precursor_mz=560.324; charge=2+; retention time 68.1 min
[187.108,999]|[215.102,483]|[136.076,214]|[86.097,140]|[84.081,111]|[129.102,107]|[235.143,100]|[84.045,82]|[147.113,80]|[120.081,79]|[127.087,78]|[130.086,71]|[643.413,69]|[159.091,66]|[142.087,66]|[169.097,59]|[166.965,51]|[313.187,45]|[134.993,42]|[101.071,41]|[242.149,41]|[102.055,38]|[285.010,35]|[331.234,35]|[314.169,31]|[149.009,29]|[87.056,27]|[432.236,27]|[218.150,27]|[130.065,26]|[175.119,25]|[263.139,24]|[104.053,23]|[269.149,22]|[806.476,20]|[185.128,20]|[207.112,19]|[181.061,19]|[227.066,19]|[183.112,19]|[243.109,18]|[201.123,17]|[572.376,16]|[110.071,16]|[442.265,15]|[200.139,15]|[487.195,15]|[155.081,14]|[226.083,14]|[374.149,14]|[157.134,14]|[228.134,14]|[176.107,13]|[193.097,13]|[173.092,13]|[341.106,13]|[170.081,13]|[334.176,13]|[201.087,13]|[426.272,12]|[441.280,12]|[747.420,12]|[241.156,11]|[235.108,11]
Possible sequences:
1. DVVYAIQLAK	0.99
Calculated monoisotopic mass: 1118.6336 Da
Bond coverage: 7 of 9
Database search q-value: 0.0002
Protein: PhoH-like protein (BG04_1545, A0A0B6AUK2)
Protein's organism: Priestia megaterium
Stretches of unproven order: D1-V2, I6-Q7
Fragment annotation: immonium Q-NH3 = 84.045; immonium K-NH3 = 84.081; immonium L/I = 86.097; immonium Q = 101.071; y1-H2O = 129.102; y1-NH3 = 130.086; immonium Y = 136.076; y1 = 147.113; int. AI-CO = 157.134; int. AI = 185.128; a2 = 187.108; y2-H2O = 200.139; y2-NH3 = 201.123; int. YA-CO = 207.112; b2 = 215.102; y2 = 218.150; int. YA = 235.108; int. VY-CO = 235.143; int. IQ = 242.149; int. VY = 263.139; int. AIQ = 313.187; b3 = 314.169; y3 = 331.234; int. VYA = 334.176; int. AIQL = 426.272; y4-H2O = 441.280; y4-NH3 = 442.265; y5 = 572.376; y6 = 643.413; y7 = 806.476

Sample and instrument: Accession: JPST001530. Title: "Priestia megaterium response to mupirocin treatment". Sample organism: Priestia megaterium NBRC 15308 = ATCC 14581. Sample details: strain: NBRC 15308 (ATCC 14581). Proteolysis was carried out with trypsin. These spectra were measured on Q Exactive.